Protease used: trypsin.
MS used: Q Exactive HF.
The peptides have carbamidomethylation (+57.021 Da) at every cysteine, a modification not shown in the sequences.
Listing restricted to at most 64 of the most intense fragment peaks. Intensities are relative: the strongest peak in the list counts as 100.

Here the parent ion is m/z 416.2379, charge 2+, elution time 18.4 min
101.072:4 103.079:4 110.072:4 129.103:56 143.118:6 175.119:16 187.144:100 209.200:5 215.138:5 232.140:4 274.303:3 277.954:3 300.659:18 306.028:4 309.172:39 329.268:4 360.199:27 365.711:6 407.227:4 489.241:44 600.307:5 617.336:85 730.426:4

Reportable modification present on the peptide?
Negative.

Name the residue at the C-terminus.
Arginine [R].

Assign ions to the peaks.
175.119,y1 +R
232.140,y2 +G
360.199,y3 +Q
489.241,y4 +E
617.336,y5 +K
309.172,y5²⁺
730.426,y6 +L
365.711,y6²⁺
215.138,b2 +TL
600.307,y5-NH3
300.659,y5-NH3²⁺
187.144,a2
407.227,parent-H2O²⁺
101.072,imm. Q

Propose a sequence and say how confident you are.
1) TLKEQGR | 99%

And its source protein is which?
Isoleucine--tRNA ligase, cytoplasmic (IARS1, P41252), residues 380 to 386.